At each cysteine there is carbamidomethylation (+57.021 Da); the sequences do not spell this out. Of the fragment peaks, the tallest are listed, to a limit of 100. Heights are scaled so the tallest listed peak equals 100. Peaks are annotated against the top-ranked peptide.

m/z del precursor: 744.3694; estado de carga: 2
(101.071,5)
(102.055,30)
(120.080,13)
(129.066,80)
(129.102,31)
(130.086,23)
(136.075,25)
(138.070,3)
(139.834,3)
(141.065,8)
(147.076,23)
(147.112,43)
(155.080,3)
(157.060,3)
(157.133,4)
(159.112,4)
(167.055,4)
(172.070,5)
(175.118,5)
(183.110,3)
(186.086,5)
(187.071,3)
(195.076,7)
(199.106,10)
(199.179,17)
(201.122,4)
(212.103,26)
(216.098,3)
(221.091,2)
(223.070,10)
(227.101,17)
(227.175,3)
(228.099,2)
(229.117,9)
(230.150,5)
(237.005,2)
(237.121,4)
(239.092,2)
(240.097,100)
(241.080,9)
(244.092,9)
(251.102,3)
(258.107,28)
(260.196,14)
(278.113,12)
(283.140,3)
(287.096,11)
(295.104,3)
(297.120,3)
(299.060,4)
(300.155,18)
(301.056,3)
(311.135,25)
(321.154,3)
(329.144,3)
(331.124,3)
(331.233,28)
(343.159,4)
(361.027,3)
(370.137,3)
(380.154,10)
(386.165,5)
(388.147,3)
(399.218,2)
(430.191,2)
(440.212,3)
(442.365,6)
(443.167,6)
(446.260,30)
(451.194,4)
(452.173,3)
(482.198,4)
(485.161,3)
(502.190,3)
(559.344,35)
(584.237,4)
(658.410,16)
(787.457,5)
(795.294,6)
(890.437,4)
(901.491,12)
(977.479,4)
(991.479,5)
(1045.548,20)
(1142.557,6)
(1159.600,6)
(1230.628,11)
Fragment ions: imm(Q) 101.071, a1 102.055, y1-H2O 129.102, y1-NH3 130.086, y1 147.112, int NG 172.070, int AN 186.086, int DA 187.071, int EV-CO 201.122, int NE-CO 216.098, int EV 229.117, b2-H2O 240.097, b2-NH3 241.080, int NE 244.092, b2 258.107, y2 260.196, int LDA 300.155, b3-H2O 311.135, b3 329.144, int SNE 331.124, y3 331.233, int NEV 343.159, int GSNE 388.147, int SNEV 430.191, y4 446.260, b5-H2O 482.198, y5 559.344, y6 658.410, y7 787.457, y8 901.491, y10 1045.548, y11-NH3 1142.557, y11 1159.600, y12 1230.628
Possible peptides: {"EQANGSNEVLDAIK": "99%"}
PTMs: none; Molecular formula: C61H102N18O25; Precursor error: -1.4 ppm; Intensity explained: 57%; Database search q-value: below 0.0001; Protein: Methyl-accepting chemotaxis protein (HMPREF9195_02195, A0AA87NPN1); Observed mass: 1486.724 Da; Stretches of unproven order: E1-Q2, G5-S6

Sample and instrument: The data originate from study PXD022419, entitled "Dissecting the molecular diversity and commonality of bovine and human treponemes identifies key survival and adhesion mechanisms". The sample: material: cell pellet. Proteolysis: trypsin. Instrument used: Q Exactive.